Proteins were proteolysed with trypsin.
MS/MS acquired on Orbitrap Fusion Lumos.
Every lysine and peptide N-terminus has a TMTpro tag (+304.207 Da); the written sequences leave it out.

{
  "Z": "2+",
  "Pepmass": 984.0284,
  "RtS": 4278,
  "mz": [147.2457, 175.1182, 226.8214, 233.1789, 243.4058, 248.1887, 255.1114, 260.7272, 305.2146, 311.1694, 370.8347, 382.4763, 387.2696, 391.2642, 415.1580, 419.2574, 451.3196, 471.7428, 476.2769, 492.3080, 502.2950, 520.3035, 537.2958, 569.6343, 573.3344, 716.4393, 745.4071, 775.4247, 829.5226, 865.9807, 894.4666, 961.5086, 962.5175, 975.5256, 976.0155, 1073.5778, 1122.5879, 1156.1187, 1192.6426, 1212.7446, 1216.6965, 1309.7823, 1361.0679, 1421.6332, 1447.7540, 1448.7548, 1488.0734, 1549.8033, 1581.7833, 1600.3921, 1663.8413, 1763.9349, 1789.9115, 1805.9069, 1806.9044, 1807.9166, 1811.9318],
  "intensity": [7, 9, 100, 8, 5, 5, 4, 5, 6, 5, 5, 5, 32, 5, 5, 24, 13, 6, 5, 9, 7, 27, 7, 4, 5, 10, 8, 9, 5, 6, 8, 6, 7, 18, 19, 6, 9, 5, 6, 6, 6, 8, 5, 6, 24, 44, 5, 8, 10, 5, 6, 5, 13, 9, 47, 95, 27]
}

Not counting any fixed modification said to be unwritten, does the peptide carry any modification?
No, nothing to report.

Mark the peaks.
- 175.1182: y1 +R
- 387.2696: y3 +IV
- 502.2950: y4 +D
- 573.3344: y5 +A
- 894.4666: y8 +SAY
- 1192.6426: y11 +ANI
- 1447.7540: y14 +PSA
- 419.2574: b1 +N
- 520.3035: b2 +T
- 775.4247: b5 +PSA
- 1073.5778: b8 +ANI
- 391.2642: a1
- 492.3080: a2
- 975.5256: parent-NH3²⁺
- 305.2146: whole tag

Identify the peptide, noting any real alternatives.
{"NTPSAANISAYADIVR": "near certain, 99%"}